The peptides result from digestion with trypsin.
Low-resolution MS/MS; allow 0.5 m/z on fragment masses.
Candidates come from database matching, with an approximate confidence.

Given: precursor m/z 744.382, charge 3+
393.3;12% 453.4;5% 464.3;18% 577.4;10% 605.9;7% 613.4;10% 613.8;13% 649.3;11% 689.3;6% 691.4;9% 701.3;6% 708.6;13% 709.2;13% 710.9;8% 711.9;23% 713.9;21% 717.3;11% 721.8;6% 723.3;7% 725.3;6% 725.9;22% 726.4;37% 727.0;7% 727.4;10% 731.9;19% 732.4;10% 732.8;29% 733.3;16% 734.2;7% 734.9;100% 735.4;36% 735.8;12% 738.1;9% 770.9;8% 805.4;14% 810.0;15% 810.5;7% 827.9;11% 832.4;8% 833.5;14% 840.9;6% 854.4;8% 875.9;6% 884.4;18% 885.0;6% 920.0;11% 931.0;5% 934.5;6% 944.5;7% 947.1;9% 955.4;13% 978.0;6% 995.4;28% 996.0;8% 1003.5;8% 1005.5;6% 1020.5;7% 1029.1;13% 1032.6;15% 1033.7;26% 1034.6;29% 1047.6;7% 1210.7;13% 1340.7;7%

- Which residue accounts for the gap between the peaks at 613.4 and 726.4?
  A residue mass of 113.1, that of leucine or isoleucine (L/I), matches the observed gap of 113.0.

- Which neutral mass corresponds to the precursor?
  From (m/z − 1.00728) × 3 we get 2230.124 Da.

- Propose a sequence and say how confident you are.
  LQEEILQKEDAENNLAAFR
ID confidence: secure, 99%

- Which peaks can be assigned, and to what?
  393.3: y3
464.3: y4
577.4: y5
613.4: b5
613.8: b10 2+
649.3: b11 2+
689.3: y12 2+
691.4: y6
713.9: b12 2+
726.4: b6
770.9: b13 2+
805.4: y7
810.0: y14 2+
827.9: b14 2+
854.4: b7
884.4: b15 2+
920.0: b16 2+
931.0: y16 2+
934.5: y8
955.4: b17 2+
995.4: y17 2+
1005.5: y9
1029.1: b18 2+